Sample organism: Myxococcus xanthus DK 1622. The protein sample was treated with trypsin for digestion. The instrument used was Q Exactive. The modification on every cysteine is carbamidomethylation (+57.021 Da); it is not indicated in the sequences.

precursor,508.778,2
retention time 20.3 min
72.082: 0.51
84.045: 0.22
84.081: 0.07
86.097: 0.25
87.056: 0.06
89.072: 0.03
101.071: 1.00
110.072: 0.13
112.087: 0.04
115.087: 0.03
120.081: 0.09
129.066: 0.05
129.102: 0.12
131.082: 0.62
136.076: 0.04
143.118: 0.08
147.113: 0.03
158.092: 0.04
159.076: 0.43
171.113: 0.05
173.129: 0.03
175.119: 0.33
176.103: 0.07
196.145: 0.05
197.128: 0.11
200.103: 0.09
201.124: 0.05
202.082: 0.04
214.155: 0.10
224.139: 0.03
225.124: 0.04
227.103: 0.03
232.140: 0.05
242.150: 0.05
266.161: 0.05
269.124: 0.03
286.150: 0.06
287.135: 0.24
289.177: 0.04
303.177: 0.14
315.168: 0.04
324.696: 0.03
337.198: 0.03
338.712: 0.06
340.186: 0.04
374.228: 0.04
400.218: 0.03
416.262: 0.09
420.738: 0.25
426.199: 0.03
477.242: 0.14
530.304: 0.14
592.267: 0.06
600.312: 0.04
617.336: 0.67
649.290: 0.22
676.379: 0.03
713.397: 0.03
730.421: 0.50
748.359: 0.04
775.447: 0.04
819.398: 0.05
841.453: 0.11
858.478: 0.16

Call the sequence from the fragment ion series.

For precursor m/z 508.778 and charge 2+: neutral mass 1015.541 Da.

y series (read from the C-terminus; start 19.018, water plus a proton):
y1 175.119: +156.101 = R
y2 303.177: +128.058 = Q
y3 416.262: +113.085 = L/I
y4 530.304: +114.042 = N
y5 617.336: +87.032 = S
y6 730.421: +113.085 = L/I
y7 858.478: +128.057 = Q
Last y ion to whole peptide (MH+): 158.07 = a gap consistent with A + S, or G + T

b series, read from the N-terminus, starting from a proton (1.007):
b2 159.076: +158.069 = a gap consistent with A + S, or G + T
b3 287.135: +128.059 = Q
b4 400.218: +113.083 = L/I

Sequence with mass gaps: [158.069]QLSNLQR. Leu and Ile weigh the same, so both are written L.

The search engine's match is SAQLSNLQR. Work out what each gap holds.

Gap 158.069 -> SA (158.069)
Peptide mass: 1015.541 Da (calculated).

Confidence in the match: 0.99
Marked peaks: Imm-Q-NH3 (84.045); Imm-L/I (86.097); Imm-N (87.056); Imm-Q (101.071); Imm-R-NH3 (112.087); a2 (131.082); y1-NH3 (158.092); b2 (159.076); int. LS-CO (173.129); y1 (175.119); int. AQ (200.103); int. LS (201.124); int. SN (202.082); int. QL-CO (214.155); int. QL (242.150); b3-H2O (269.124); y2-NH3 (286.150); b3 (287.135); y2 (303.177); int. LSN (315.168); b4 (400.218); y3 (416.262); y7-H2O++ (420.738); y4 (530.304); y5-NH3 (600.312); y5 (617.336); y6-NH3 (713.397); y6 (730.421); y7-NH3 (841.453); y7 (858.478)